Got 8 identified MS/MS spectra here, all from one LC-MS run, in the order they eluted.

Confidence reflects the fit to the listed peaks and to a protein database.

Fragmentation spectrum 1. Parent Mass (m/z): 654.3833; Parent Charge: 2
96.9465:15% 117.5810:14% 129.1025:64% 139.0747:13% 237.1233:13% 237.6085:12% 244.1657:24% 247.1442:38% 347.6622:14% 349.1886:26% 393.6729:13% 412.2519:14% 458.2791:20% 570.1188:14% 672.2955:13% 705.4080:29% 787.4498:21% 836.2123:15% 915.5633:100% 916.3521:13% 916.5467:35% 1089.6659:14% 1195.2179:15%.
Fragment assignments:
- 129.1025: y1-H2O+
- 244.1657: y2+
- 412.2519: y4+
- 458.2791: y8++
- 705.4080: y6+
- 915.5633: y8+
Possible peptides:
1. KTYPIHRPAPK [90%]
Monoisotopic mass: 1306.7510 Da | Error: +0.8 ppm | Explained intensity: 46% | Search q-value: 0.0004 | Protein: ATP synthase subunit beta (atpD, A0A0K2G7Z8) | Protein positions: 114-124

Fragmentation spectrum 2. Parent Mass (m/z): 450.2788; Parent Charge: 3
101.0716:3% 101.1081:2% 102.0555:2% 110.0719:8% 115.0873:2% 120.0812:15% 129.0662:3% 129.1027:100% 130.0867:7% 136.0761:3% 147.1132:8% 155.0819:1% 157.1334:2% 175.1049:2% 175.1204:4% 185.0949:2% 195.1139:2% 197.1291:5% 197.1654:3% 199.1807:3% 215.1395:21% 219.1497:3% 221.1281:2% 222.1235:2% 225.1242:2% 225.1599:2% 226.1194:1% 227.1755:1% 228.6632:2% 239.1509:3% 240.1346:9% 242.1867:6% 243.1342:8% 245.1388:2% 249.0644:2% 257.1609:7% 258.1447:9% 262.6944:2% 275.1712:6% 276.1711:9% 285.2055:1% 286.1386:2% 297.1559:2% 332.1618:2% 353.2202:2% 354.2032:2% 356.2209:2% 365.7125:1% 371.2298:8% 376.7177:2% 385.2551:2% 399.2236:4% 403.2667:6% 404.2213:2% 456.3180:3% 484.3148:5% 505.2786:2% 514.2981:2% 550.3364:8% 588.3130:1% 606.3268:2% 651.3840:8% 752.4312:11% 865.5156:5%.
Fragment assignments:
- 101.0716: imm(Q)
- 101.1081: imm(K)
- 102.0555: imm(E)
- 120.0812: imm(F)
- 129.1027: y1-H2O+
- 130.0867: y1-NH3+
- 147.1132: y1+
- 225.1599: b2-NH3+
- 242.1867: b2+
- 257.1609: y2-H2O+
- 258.1447: y2-NH3+
- 275.1712: y2+
- 353.2202: b3-H2O+
- 354.2032: b3-NH3+
- 356.2209: int. EII
- 371.2298: b3+
- 376.7177: y6++
- 385.2551: y3-H2O+
- 403.2667: y3+
- 456.3180: a4+
- 484.3148: b4+
- 505.2786: int. TFKQ
- 550.3364: y4+
- 651.3840: y5+
- 752.4312: y6+
- 865.5156: y7+
Possible peptides:
1. LKEIITTFKQK [99%]
Monoisotopic mass: 1347.8126 Da | Error: +1.5 ppm | Explained intensity: 64% | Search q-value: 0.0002 | Protein: ATP synthase subunit alpha (atpA, A0A0K2G725) | Protein positions: 489-499

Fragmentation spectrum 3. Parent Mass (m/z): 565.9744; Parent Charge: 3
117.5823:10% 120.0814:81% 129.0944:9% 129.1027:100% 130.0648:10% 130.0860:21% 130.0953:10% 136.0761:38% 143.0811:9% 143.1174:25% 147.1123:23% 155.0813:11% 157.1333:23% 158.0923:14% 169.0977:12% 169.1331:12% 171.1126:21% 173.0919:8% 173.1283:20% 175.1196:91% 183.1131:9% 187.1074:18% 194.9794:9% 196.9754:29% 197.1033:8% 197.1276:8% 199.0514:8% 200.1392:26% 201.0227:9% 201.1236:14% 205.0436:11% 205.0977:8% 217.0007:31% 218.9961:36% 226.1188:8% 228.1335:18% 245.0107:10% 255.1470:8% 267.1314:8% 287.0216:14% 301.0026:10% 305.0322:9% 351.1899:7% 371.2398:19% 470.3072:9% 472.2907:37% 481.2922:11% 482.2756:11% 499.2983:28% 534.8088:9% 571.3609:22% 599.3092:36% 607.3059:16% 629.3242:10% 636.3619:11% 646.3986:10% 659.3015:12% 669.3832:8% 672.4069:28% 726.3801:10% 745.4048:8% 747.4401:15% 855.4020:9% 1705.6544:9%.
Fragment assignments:
- 158.0923: y1-NH3+
- 175.1196: y1+
- 200.1392: a2+
- 228.1335: b2+
- 371.2398: y3+
- 482.2756: y4-NH3+
- 499.2983: y4+
- 599.3092: b9++
- 607.3059: y9++
- 669.3832: b5+
- 726.3801: y11-NH3++
Possible peptides:
1. NLRVWQREDQPVR [99%]
Monoisotopic mass: 1694.8965 Da | Error: +2.9 ppm | Explained intensity: 23% | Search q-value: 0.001 | Protein: Putative Outer membrane lipoprotein Slp (NITMOv2_0556, A0A0K2G8S3) | Protein positions: 141-153

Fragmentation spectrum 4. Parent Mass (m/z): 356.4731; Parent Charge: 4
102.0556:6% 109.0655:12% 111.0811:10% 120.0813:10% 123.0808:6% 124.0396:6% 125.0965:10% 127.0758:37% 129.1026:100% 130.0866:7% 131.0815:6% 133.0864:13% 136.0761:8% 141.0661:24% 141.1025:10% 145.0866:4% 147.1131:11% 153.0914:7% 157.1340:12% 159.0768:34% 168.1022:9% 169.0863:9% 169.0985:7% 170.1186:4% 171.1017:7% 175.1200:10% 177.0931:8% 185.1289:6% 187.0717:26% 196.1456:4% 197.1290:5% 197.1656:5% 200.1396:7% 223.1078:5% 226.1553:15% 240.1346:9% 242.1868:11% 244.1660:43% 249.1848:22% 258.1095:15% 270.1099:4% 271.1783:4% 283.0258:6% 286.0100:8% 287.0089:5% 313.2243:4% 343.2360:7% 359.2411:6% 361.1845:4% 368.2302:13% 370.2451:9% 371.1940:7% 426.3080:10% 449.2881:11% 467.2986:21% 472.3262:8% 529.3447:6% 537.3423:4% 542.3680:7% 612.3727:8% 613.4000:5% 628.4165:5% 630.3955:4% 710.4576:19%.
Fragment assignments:
- 102.0556: imm(E)
- 129.1026: y1-H2O+
- 130.0866: y1-NH3+
- 131.0815: a2+
- 141.0661: b2-H2O+
- 147.1131: y1+
- 159.0768: b2+
- 226.1553: y2-H2O+
- 240.1346: int. PAA
- 244.1660: y2+
- 258.1095: int. GEA
- 270.1099: b3-H2O+
- 271.1783: int. AAK
- 313.2243: int. ALK
- 343.2360: y3+
- 368.2302: int. PAAK
- 370.2451: int. AAKV
- 371.1940: int. GEAL
- 426.3080: int. ALKI
- 467.2986: int. PAAKV
- 542.3680: y5+
- 613.4000: y6+
- 710.4576: y7+
Possible peptides:
1. TGEALKIPAAKVPK [99%]
Monoisotopic mass: 1421.8606 Da | Error: +1.9 ppm | Explained intensity: 51% | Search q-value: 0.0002 | Protein: HU, DNA-binding transcriptional regulator, beta subunit (hupB, A0A0K2G735) | Protein positions: 65-78

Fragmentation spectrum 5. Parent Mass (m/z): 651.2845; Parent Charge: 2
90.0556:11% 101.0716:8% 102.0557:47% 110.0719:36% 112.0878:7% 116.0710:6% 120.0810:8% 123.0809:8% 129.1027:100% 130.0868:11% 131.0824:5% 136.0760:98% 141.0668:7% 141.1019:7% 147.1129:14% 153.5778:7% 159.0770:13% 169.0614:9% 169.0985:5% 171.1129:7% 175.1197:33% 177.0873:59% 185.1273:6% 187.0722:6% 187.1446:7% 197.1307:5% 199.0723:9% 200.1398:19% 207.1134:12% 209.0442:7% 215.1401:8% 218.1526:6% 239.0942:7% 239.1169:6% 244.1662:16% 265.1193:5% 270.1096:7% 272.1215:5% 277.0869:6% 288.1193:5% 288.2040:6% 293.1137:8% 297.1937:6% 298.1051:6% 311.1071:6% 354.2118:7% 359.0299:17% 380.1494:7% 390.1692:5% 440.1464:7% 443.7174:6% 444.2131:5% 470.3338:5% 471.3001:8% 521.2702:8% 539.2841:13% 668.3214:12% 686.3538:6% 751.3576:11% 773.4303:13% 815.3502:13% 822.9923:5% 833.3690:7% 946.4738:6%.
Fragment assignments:
- 90.0556: y1+
- 102.0557: a1+
- 136.0760: imm(Y)
- 159.0770: a2+
- 169.0614: b2-H2O+
- 177.0873: y2+
- 187.0722: b2+
- 288.1193: a3+
- 298.1051: b3-H2O+
- 380.1494: int. YES
- 390.1692: int. LEM[+15.9949]
- 444.2131: b4+
- 539.2841: b5-H2O+
- 668.3214: b6-H2O+
- 815.3502: b7-H2O+
- 833.3690: b7+
Possible peptides:
1. EGEKLEM[+15.9949]YESA [99%]
Monoisotopic mass: 1300.5493 Da | Error: +4.0 ppm | Explained intensity: 38% | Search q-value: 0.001 | Protein: Large ribosomal subunit protein uL23 (rplW, A0A0K2G9I7) | Protein positions: 87-97

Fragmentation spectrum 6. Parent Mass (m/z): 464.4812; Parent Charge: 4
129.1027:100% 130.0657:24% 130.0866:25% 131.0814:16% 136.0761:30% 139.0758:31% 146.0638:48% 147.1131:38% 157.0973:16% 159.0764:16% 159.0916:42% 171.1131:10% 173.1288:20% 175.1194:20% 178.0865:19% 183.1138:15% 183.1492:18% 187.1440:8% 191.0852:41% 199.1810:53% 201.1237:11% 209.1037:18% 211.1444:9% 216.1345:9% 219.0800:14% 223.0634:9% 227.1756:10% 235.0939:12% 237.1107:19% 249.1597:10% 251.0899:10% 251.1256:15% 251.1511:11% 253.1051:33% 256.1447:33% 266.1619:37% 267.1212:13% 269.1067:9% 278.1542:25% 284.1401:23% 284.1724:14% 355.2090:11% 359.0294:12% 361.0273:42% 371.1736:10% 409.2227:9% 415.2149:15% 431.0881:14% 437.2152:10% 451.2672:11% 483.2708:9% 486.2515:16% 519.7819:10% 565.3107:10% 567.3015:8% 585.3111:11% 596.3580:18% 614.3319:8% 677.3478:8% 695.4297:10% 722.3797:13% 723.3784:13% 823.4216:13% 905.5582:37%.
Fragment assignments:
- 129.1027: y1-H2O+
- 130.0866: y1-NH3+
- 139.0758: y3+++
- 147.1131: y1+
- 159.0916: imm(W)
- 191.0852: a2+
- 219.0800: b2+
- 278.1542: y2+
- 371.1736: int. SPW
- 409.2227: int. THVA
- 415.2149: y3+
- 486.2515: y4+
- 519.7819: y9++
- 585.3111: y5+
- 677.3478: y12++
- 722.3797: y6+
- 823.4216: y7+
Possible peptides:
1. MSPWSLDSKTHVAHMK [99%]
Monoisotopic mass: 1853.8917 Da | Error: +2.2 ppm | Explained intensity: 34% | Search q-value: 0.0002 | Protein: Isocitrate dehydrogenase [NADP] (idh, A0A0K2G8E9) | Protein positions: 163-178

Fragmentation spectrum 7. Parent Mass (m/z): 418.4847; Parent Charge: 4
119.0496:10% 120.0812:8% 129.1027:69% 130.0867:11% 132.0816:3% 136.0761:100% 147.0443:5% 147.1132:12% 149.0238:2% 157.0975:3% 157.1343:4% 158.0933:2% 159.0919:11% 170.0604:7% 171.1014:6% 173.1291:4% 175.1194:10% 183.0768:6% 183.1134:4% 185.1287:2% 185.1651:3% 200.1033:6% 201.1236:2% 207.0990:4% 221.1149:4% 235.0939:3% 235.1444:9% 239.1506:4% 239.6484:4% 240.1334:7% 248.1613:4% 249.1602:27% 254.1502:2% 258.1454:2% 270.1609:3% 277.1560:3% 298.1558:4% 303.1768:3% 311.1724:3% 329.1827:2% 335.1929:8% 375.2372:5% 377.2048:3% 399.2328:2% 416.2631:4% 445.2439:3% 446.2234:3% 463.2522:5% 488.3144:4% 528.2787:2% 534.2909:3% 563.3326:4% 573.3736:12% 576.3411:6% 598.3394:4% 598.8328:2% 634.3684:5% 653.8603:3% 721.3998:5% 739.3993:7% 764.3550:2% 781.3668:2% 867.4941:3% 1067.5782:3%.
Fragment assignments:
- 129.1027: y1-H2O+
- 130.0867: y1-NH3+
- 136.0761: imm(Y)
- 147.1132: y1+
- 157.1343: int. IA-CO
- 185.1287: int. IA
- 200.1033: int. AQ
- 240.1334: int. EK-H2O
- 248.1613: y2+
- 249.1602: a2+
- 258.1454: int. EK
- 277.1560: b2+
- 311.1724: int. KAE-H2O
- 329.1827: int. KAE
- 335.1929: y3+
- 399.2328: y10+++
- 445.2439: y4-H2O+
- 446.2234: y4-NH3+
- 463.2522: y4+
- 534.2909: y9++
- 576.3411: y5+
- 598.3394: y10++
- 653.8603: y11-NH3++
- 739.3993: y6+
- 867.4941: y7+
- 1067.5782: y9+
Possible peptides:
1. YIAQKAEKYLQSTK [99%]
Monoisotopic mass: 1669.9039 Da | Error: +3.4 ppm | Explained intensity: 63% | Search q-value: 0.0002 | Protein: Glutamine synthetase (glnA, A0A0K2G9R8) | Protein positions: 107-120

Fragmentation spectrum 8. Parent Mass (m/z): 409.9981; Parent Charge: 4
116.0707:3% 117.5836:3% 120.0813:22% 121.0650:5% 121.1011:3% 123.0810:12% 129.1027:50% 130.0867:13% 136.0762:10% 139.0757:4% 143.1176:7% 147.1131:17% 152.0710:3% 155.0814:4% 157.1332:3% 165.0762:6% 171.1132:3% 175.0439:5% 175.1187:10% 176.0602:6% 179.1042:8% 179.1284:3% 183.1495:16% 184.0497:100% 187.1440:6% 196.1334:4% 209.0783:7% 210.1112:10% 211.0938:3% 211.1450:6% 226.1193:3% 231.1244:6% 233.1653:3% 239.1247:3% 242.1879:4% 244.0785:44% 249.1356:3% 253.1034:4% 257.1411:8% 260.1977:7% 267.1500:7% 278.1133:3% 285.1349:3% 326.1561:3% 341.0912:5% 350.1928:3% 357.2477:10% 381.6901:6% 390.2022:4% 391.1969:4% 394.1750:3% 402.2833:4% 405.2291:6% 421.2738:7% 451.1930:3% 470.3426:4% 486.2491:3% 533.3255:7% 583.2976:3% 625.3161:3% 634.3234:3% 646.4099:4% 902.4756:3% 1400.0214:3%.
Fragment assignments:
- 120.0813: imm(F)
- 129.1027: y1-H2O+
- 130.0867: y1-NH3+
- 136.0762: imm(Y)
- 147.1131: y1+
- 179.1284: y3++
- 242.1879: y2-H2O+
- 249.1356: b2-NH3+
- 260.1977: y2+
- 357.2477: y3+
- 381.6901: b6-NH3++
- 390.2022: b6++
- 625.3161: b5-NH3+
Possible peptides:
1. KHYNVHFIKLPIK [90%]
Monoisotopic mass: 1635.9613 Da | Error: +1.2 ppm | Explained intensity: 28% | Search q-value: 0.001 | Protein: Plastocyanin-like domain-containing protein (NITMOv2_3660, A0A0K2GHG0) | Protein positions: 732-744

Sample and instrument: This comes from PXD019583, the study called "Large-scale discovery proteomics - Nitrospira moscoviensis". Sample organism: Nitrospira moscoviensis. Sample conditions: strain: M-1; genome: NZ_CP011801.1; material: cells; medium: NOB mineral salts medium with nitrite; setting: membrane bioreactor, steady state; extract: membrane protein fraction (DDM solubilised). The protease here was trypsin. Data were collected on Q Exactive.